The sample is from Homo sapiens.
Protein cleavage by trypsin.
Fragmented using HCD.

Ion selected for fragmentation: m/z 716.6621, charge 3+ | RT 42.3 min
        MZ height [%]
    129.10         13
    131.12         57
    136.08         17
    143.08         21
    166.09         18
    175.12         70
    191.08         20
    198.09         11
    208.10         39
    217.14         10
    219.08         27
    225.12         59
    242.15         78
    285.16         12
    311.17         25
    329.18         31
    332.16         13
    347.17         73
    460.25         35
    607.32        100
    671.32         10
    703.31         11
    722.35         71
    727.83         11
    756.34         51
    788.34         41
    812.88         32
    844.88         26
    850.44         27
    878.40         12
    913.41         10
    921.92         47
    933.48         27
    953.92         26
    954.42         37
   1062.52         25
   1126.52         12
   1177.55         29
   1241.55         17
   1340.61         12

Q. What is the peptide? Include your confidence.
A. IQSMLGNYDEM(+15.99)KDFIGDR
Estimated confidence: 0.99

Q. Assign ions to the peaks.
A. y1 175.12, y3 347.17, y4 460.25, y5 607.32, y6 722.35, y7 850.44, y9 1126.52, y10 1241.55, y13²⁺ 788.34, y16²⁺ 953.92, b2 242.15, b3 329.18, y8-CH4SO 933.48, y9-CH4SO 1062.52, y10-CH4SO 1177.55, y11-CH4SO 1340.61, y13-CH4SO²⁺ 756.34, y16-CH4SO²⁺ 921.92, b2-NH3 225.12, b3-H2O 311.17, internal-SM-CO 191.08, internal-SM 219.08, internal-LGN 285.16, internal-SML 332.16, immonium Y 136.08, y16²⁺+i 954.42

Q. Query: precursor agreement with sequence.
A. The theoretical m/z is 716.6627, which gives an error of -0.9 ppm.